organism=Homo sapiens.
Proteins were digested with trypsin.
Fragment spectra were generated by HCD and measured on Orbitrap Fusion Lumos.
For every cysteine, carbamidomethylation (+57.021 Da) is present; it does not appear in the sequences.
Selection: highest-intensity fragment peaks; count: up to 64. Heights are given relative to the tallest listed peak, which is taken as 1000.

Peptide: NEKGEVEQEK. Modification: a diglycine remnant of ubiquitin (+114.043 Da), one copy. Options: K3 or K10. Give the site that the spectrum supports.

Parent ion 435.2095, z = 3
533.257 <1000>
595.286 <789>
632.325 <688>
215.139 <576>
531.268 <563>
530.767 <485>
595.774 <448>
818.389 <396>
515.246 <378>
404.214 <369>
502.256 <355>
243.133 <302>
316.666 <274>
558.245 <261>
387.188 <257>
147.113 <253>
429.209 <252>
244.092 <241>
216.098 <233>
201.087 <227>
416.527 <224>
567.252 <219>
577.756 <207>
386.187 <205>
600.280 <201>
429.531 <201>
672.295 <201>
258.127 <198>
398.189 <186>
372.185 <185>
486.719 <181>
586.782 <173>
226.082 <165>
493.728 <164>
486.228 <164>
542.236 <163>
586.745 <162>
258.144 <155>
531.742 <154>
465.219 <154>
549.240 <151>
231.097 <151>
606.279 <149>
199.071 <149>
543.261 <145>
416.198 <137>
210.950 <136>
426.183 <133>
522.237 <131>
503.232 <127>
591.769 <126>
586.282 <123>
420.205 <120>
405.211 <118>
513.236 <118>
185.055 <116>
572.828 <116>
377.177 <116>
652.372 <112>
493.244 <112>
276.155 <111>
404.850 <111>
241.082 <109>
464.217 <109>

Site = K3; peptide = NEK[GG]GEVEQEK. Evidence: y4 at 533.257, y5 at 632.325 and y7 at 818.389. Fits K3. Does not fit K10.

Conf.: 99%
Matched peaks: {"y1": 147.113, "a2": 216.098, "b2-H2O": 226.082, "b2": 244.092, "y4-H2O²⁺": 258.127, "y2-H2O": 258.144, "y2": 276.155, "y5²⁺": 316.666, "y6-H2O²⁺": 372.185, "b6-H2O²⁺": 377.177, "b6²⁺": 386.187, "y3-NH3": 387.188, "y3": 404.214, "precursor-H2O³⁺": 429.209, "precursor-NH3³⁺": 429.531, "b3": 486.228, "y4-H2O": 515.246, "y8²⁺": 530.767, "y8²⁺ 13C": 531.268, "y4": 533.257, "y9-H2O²⁺": 586.282, "y9-H2O²⁺ 13C": 586.782, "y9²⁺": 595.286, "y5": 632.325, "b5": 672.295, "y7": 818.389}